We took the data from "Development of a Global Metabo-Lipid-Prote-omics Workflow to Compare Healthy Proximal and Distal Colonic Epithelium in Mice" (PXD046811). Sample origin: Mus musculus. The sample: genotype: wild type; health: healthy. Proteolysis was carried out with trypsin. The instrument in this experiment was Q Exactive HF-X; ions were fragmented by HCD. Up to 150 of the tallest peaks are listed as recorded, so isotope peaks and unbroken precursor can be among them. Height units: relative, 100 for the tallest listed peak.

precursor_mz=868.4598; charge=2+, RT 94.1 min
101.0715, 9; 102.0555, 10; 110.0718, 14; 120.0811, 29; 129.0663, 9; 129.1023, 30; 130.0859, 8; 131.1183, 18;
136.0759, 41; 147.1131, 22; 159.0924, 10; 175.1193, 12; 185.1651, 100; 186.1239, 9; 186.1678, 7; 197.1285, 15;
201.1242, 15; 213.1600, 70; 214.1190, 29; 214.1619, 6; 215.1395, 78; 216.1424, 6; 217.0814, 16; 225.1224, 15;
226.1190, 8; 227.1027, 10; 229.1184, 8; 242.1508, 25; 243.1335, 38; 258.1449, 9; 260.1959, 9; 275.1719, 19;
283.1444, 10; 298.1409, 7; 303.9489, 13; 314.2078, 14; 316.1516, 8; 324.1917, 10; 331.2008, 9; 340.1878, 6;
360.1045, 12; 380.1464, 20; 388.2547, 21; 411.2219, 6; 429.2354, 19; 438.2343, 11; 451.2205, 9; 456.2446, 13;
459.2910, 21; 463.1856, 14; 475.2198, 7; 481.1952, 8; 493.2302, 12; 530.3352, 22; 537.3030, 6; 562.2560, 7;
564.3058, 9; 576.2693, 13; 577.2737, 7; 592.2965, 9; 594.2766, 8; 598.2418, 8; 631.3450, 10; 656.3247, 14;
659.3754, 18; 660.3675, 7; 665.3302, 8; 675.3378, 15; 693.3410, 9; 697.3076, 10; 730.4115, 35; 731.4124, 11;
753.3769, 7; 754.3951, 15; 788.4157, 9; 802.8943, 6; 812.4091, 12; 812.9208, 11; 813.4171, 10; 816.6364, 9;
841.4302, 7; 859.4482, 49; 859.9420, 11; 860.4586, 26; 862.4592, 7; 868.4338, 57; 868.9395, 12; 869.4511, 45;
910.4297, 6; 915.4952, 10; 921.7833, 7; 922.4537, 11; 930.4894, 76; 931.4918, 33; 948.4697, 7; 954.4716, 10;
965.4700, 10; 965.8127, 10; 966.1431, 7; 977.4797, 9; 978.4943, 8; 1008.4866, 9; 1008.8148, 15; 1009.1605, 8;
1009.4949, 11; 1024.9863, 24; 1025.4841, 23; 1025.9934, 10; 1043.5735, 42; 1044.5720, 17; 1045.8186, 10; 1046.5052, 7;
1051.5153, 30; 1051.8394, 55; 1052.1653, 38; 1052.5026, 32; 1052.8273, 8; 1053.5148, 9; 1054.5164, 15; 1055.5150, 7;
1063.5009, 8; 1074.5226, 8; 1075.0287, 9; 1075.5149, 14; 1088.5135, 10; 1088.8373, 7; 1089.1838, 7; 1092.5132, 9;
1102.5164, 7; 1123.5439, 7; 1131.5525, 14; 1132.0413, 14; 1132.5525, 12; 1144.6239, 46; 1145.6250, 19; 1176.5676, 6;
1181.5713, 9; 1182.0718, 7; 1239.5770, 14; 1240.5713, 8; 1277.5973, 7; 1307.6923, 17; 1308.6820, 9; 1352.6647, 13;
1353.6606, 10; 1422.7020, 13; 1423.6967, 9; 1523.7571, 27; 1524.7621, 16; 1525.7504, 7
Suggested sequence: IVTDYTLAEAEAALQK
Reliability: secure
Alternative assignments: n/a
Mods: none | Molecular formula: C77H126N18O27 | Precursor error: +0.6 ppm | Share of listed intensity explained: 48% | Cleavages seen: 14 of 15 | Source protein: Harmonin (Ush1c, Q9ES64) | Species: Mus musculus
Labelled peaks: 185.17 a(2) | 215.14 int(TL) | 930.49 y(9) | 213.16 b(2) | 859.45 y(8) | 1144.62 y(11) | 1043.57 y(10) | 136.08 imm Y | 730.41 y(7) | 931.49 y(9)+i | 129.10 y(1)-18 | 1523.76 y(14) | 860.46 y(8)+i | 242.15 int(LQ) | 530.34 y(5) | 147.11 y(1) | 459.29 y(4) | 388.25 y(3) | 380.15 int(TDY) | 1145.63 y(11)+i | 429.24 b(4) | 275.17 y(2) | 659.38 y(6) | 1044.57 y(10)+i | 1307.69 y(12) | 1524.76 y(14)+i | 217.08 int(TD) | 201.12 int(VT) | 675.34 b(6)-18 | 197.13 int(TL-18) | 314.21 b(3) | 1422.70 y(13) | 493.23 int(DYTL) | 731.41 y(7)+i | 102.06 imm E | 693.34 b(6) | 1423.70 y(13)+i | 564.31 y(11)-17^2 | 258.14 y(2)-17 | 592.30 b(5) | 788.42 b(7)-18 | 101.07 imm Q | 316.15 int(VTD) | 481.20 int(TDYT) | 130.09 y(1)-17 | 753.38 y(14)-18^2 | 298.14 int(VTD-18) | 186.17 a(2)+i | 216.14 int(TL)+i | 214.16 b(2)+i | 411.22 b(4)-18